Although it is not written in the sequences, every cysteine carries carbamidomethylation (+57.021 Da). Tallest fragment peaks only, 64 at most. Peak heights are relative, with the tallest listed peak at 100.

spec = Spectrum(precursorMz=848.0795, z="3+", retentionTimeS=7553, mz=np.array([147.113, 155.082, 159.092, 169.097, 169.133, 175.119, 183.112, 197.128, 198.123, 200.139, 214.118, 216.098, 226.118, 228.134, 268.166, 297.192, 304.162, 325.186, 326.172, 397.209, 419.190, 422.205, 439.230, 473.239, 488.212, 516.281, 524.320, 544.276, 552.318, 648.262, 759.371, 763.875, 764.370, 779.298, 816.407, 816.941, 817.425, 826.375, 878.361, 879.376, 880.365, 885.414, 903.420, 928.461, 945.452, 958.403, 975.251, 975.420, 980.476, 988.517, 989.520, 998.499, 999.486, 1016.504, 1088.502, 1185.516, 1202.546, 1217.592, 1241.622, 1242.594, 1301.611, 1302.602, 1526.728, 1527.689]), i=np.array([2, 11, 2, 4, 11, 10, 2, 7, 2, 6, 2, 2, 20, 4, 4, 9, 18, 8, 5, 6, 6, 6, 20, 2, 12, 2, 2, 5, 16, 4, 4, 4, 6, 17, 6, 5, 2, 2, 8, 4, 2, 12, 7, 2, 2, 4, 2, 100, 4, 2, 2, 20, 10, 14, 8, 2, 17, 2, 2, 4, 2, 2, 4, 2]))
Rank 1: APVEFSQGSIPGAVNLPVMNDDER [very strong]
Elemental formula: C109H172N30O38S; Calculated mass: 2541.2170 Da; Precursor neutral mass: 2541.217 Da
What each peak is:
ion	m/z
y8	975.420
internal-PGA	226.118
internal-PGAVN	439.230
b10-18	998.499
y2	304.162
y10	1202.546
y6	779.298
internal-PGAVNL	552.318
b10	1016.504
y8^2	488.212
b9-18	885.414
internal-PV-28	169.133
internal-PG	155.082
y1	175.119
b10-17	999.486
y7	878.361
y9	1088.502
internal-NLP	325.186
b9	903.420
internal-PV	197.128
internal-NL-28	200.139
y3	419.190
y14^2 M+1	764.370
b4	397.209
b5	544.276
internal-PVE	326.172
y5	648.262
b7	759.371
internal-NL	228.134
y14	1526.728
y8-17	958.403
y14^2	763.875
b2	169.097
b3	268.166
internal-PVEF	473.239
internal-VN	214.118
b13	1241.622
internal-SQ	216.098
y11	1301.611
y10-17	1185.516
a5	516.281

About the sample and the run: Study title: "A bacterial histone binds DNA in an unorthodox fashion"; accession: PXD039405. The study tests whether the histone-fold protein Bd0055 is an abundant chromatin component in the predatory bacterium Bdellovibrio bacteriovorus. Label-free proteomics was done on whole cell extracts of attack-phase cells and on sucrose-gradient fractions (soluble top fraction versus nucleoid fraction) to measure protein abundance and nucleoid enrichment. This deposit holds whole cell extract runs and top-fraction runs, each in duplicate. Experimental condition: organism: Bdellovibrio bacteriovorus; material: cells; extract: whole cell extract; method: Q Exactive, HCD, 120 min gradient. The peptides result from digestion with trypsin. Fragmentation method: HCD.